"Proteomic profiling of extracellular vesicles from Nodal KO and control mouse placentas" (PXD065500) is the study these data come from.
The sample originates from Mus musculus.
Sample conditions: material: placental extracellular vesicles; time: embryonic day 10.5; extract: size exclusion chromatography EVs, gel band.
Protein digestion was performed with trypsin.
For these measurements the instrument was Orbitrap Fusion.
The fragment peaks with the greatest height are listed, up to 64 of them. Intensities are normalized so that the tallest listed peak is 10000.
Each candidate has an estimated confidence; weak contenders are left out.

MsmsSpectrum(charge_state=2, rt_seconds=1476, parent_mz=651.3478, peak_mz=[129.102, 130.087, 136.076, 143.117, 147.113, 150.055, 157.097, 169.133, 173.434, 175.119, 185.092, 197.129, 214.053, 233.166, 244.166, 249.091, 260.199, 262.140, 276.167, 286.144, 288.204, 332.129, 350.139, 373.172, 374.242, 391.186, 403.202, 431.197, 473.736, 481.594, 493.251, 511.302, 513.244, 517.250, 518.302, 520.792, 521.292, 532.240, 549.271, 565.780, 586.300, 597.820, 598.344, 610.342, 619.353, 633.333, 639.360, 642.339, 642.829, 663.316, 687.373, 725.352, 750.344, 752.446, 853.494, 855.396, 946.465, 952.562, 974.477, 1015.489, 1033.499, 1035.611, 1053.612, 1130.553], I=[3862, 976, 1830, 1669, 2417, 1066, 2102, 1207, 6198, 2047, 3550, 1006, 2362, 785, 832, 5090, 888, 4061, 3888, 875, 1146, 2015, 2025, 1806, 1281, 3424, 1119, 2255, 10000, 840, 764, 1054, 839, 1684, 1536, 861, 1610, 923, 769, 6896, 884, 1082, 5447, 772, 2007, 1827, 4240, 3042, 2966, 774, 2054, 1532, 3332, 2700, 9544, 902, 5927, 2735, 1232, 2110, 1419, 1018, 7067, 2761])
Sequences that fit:
  TM[+15.9949]TVTLGAHNIK (confidence 0.99)
Calculated monoisotopic mass: 1300.6809 Da | Precursor mass error: +0.1 ppm | Explained intensity: 36% | Bond coverage: 9 of 11 | Protein match: Granzyme E (Gzme, P08884)
Annotation:
853.494 → y(8)
1053.612 → y(10)
249.091 → b(2)
639.360 → y(6)
129.102 → y(1)-H2O
185.092 → b(2)-CH4SO
952.562 → y(9)
752.446 → y(7)
147.113 → y(1)
431.197 → b(4)-H2O
350.139 → b(3)
332.129 → b(3)-H2O
619.353 → precursor-CH4SO^2+
518.302 → y(10)-H2O^2+
374.242 → y(3)
511.302 → y(4)
130.087 → y(1)-NH3
260.199 → y(2)
286.144 → b(3)-CH4SO
513.244 → b(10)-NH3^2+